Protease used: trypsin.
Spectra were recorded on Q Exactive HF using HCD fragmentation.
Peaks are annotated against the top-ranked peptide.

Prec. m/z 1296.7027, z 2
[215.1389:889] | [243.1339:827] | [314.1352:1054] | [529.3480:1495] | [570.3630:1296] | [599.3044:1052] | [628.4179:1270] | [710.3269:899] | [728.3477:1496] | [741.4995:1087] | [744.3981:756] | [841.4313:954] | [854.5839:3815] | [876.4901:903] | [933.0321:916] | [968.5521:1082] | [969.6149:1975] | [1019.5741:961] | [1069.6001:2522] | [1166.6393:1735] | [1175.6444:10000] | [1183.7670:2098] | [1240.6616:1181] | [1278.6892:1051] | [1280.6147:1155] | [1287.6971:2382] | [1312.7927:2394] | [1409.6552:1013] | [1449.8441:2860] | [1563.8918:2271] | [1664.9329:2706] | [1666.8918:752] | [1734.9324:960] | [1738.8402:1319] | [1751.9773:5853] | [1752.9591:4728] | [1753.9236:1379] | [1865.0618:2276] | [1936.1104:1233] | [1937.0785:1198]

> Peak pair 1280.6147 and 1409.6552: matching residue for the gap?
Gap of 129.0405 observed, consistent with residue mass 129.0426 for glutamate (E).

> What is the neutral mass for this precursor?
(m/z − 1.00728) × 2 = 2591.391 Da.

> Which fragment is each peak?
529.3480  y4
628.4179  y5
741.4995  y6
854.5839  y7
969.6149  y8
1312.7927  y11
1449.8441  y12
1563.8918  y13
1664.9329  y14
1751.9773  y15
876.4901  y15 2+
1865.0618  y16
933.0321  y16 2+
1936.1104  y17
968.5521  y17 2+
1069.6001  y19 2+
1175.6444  y21 2+
243.1339  b2
728.3477  b7
841.4313  b8
1280.6147  b12
1409.6552  b13
1738.8402  b16
1734.9324  y15-NH3
1166.6393  y21-H2O 2+
710.3269  b7-H2O
215.1389  a2
1287.6971  precursor-H2O 2+
314.1352  PDT internal
599.3044  PDTTAL internal

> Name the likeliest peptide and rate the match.
- IEPDTTALSTNHETIDLLVQILR (confidence 99%)

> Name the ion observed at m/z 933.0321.
The ion y16 2+ gives the peak at m/z 933.0321; it corresponds to the last 16 residues (LSTNHETIDLLVQILR), charge 2+.

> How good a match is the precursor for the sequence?
+3.9 ppm, based on a calculated m/z of 1296.6976.

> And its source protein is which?
ATPase MORC2 (MORC2, Q9Y6X9), residues 894 to 916.